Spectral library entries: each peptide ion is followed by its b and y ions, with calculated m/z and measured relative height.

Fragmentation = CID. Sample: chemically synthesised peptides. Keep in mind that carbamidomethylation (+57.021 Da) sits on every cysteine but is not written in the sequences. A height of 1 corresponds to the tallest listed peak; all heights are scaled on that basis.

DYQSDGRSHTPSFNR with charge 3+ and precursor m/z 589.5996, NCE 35
175.12 = 0.01 = y1
218.62 = 0.01 = y3(2+)
262.13 = 0.01 = y4(2+)
279.10 = 0.08 = b2
289.16 = 0.01 = y2
310.66 = 0.10 = y5(2+)
361.19 = 0.06 = y6(2+)
407.16 = 0.06 = b3
411.67 = 0.01 = b7(2+)
429.71 = 0.02 = y7(2+)
436.23 = 0.03 = y3
455.19 = 0.01 = b8(2+)
473.23 = 0.03 = y8(2+)
494.19 = 0.04 = b4
523.26 = 0.18 = y4
523.72 = 0.18 = b9(2+)
551.28 = 0.41 = y9(2+)
574.24 = 1.00 = b10(2+)
579.79 = 0.29 = y10(2+)
609.22 = 0.02 = b5
620.32 = 0.92 = y5
637.31 = 0.13 = y11(2+)
680.82 = 0.64 = y12(2+)
721.36 = 0.10 = y6
739.82 = 0.01 = b13(2+)
744.85 = 0.42 = y13(2+)
822.34 = 0.04 = b7
826.38 = 0.01 = y14(2+)
858.42 = 0.01 = y7
909.37 = 0.01 = b8
945.45 = 0.01 = y8
1046.43 = 0.04 = b9
1147.48 = 0.02 = b10

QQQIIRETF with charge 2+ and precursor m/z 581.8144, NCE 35
166.09 = 0.03 = y1
257.12 = 0.04 = b2
267.13 = 0.13 = y2
333.18 = 0.01 = y5(2+)
384.23 = 0.02 = b6(2+)
385.18 = 0.06 = b3
396.18 = 0.02 = y3
448.75 = 0.08 = b7(2+)
498.27 = 0.22 = b4
499.27 = 0.57 = b8(2+)
517.79 = 0.12 = y8(2+)
552.28 = 1.00 = y4
611.35 = 0.07 = b5
665.36 = 0.57 = y5
767.45 = 0.03 = b6
778.45 = 0.13 = y6
896.49 = 0.02 = b7
906.50 = 0.15 = y7
997.54 = 0.03 = b8

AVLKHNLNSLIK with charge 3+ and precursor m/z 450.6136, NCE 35
147.11 = 0.03 = y1
171.11 = 0.13 = b2
187.14 = 0.01 = y3(2+)
230.66 = 0.01 = y4(2+)
260.20 = 0.03 = y2
275.18 = 0.01 = b5(2+)
284.20 = 0.02 = b3
332.20 = 0.09 = b6(2+)
344.22 = 0.01 = y6(2+)
373.28 = 0.02 = y3
388.74 = 0.12 = b7(2+)
401.25 = 0.02 = y7(2+)
412.29 = 0.01 = b4
460.31 = 0.05 = y4
469.77 = 0.16 = y8(2+)
489.28 = 0.02 = b9(2+)
533.82 = 0.12 = y9(2+)
545.82 = 0.08 = b10(2+)
549.35 = 0.02 = b5
574.36 = 0.21 = y5
590.36 = 1.00 = y10(2+)
602.36 = 0.07 = b11(2+)
639.90 = 0.06 = y11(2+)
663.39 = 0.02 = b6
687.44 = 0.04 = y6
776.48 = 0.01 = b7
801.48 = 0.04 = y7
890.52 = 0.01 = b8
938.54 = 0.07 = y8
1090.64 = 0.01 = b10